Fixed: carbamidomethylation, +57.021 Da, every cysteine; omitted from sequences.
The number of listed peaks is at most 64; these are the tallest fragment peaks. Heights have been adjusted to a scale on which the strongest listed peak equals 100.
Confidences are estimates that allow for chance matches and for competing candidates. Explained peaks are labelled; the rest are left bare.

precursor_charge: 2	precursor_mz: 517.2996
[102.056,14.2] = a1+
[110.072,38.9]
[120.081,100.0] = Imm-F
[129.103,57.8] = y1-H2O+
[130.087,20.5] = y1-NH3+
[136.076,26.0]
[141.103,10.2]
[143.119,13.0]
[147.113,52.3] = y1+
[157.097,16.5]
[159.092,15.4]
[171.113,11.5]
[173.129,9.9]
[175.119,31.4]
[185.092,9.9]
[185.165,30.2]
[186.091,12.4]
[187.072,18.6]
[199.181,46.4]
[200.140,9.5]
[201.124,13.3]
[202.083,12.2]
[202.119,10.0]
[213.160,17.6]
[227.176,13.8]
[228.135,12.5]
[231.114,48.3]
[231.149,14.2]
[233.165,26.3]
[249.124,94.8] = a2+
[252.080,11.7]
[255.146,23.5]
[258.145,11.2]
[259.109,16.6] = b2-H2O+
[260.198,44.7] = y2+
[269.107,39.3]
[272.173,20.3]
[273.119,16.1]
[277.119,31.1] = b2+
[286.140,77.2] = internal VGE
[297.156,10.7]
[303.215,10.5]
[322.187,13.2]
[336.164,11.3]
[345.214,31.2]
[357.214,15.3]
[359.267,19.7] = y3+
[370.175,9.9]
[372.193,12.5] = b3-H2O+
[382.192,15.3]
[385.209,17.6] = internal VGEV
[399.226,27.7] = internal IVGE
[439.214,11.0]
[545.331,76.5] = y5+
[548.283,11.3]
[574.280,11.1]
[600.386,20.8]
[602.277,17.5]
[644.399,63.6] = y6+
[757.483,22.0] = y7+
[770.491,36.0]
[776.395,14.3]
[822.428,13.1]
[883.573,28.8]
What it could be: {"EFIVGEVLK": "firm, 99%"}
PTMs: none
Elemental formula: C49H80N10O14
Calculated mass: 1032.5855 Da
Precursor mass error: -0.9 ppm
Species: Neurospora crassa
Neutral mass: 1032.585 Da
Residues the ladder does not order: E1-F2, G5-E6

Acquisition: Taxon: Neurospora crassa. The peptides come from proteins digested with trypsin. MS instrument: Q Exactive.